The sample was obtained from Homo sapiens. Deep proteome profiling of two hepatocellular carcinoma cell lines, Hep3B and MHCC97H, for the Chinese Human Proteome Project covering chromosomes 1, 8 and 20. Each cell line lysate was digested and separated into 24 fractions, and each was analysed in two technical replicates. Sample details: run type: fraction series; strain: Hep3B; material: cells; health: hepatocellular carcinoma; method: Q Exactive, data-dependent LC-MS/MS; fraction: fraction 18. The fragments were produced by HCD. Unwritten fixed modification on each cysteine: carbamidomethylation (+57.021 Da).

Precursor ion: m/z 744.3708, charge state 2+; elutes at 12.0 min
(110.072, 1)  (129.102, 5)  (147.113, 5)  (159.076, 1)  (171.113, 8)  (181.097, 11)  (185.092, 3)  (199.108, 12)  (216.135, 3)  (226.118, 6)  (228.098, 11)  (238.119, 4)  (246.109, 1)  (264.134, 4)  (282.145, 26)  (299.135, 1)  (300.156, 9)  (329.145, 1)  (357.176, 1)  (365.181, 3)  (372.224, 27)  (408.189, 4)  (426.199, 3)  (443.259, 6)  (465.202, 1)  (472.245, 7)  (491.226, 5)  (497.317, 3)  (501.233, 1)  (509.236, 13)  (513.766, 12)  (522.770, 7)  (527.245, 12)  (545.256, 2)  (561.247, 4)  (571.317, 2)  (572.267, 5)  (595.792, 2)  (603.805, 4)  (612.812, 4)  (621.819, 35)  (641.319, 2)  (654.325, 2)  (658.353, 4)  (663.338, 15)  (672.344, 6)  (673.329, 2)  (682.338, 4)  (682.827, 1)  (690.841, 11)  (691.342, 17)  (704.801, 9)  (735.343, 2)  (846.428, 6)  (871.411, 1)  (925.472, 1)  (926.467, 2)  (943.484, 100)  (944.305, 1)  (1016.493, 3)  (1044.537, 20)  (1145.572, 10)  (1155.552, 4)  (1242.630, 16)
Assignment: GSTPTTPTSSQAPQK
Reliability: 0.99
Modified residues: none | Formula: C61H102N18O25 | Mass error: +0.5 ppm | Bonds covered: 11 of 14 | Protein's organism: Homo sapiens | Observed mass: 1486.727 Da | Order not shown by the fragments: G1-S2, T8-S9, P13-Q14
Annotation:
(110.072, 1)(unassigned)  (129.102, 5)(y1-18)  (147.113, 5)(y1)  (159.076, 1)(unassigned)  (171.113, 8)(internal TP-28)  (181.097, 11)(internal TP-18)  (185.092, 3)(unassigned)  (199.108, 12)(internal TP)  (216.135, 3)(unassigned)  (226.118, 6)(internal PQ)  (228.098, 11)(b3-18)  (238.119, 4)(unassigned)  (246.109, 1)(b3)  (264.134, 4)(unassigned)  (282.145, 26)(internal TPT-18)  (299.135, 1)(unassigned)  (300.156, 9)(internal TPT)  (329.145, 1)(unassigned)  (357.176, 1)(unassigned)  (365.181, 3)(unassigned)  (372.224, 27)(y3)  (408.189, 4)(unassigned)  (426.199, 3)(b5-18)  (443.259, 6)(y4)  (465.202, 1)(unassigned)  (472.245, 7)(y9(2+))  (491.226, 5)(unassigned)  (497.317, 3)(unassigned)  (501.233, 1)(internal PTSSQ)  (509.236, 13)(unassigned)  (513.766, 12)(y10-18(2+))  (522.770, 7)(y10(2+))  (527.245, 12)(b6-18)  (545.256, 2)(b6)  (561.247, 4)(unassigned)  (571.317, 2)(y5)  (572.267, 5)(internal PTSSQA)  (595.792, 2)(unassigned)  (603.805, 4)(unassigned)  (612.812, 4)(y12-18(2+))  (621.819, 35)(y12(2+))  (641.319, 2)(y6-17)  (654.325, 2)(unassigned)  (658.353, 4)(y6)  (663.338, 15)(y13-18(2+))  (672.344, 6)(y13(2+))  (673.329, 2)(unassigned)  (682.338, 4)(unassigned)  (682.827, 1)(unassigned)  (690.841, 11)(unassigned)  (691.342, 17)(unassigned)  (704.801, 9)(unassigned)  (735.343, 2)(unassigned)  (846.428, 6)(y8)  (871.411, 1)(unassigned)  (925.472, 1)(y9-18)  (926.467, 2)(unassigned)  (943.484, 100)(y9)  (944.305, 1)(unassigned)  (1016.493, 3)(unassigned)  (1044.537, 20)(y10)  (1145.572, 10)(y11)  (1155.552, 4)(unassigned)  (1242.630, 16)(y12)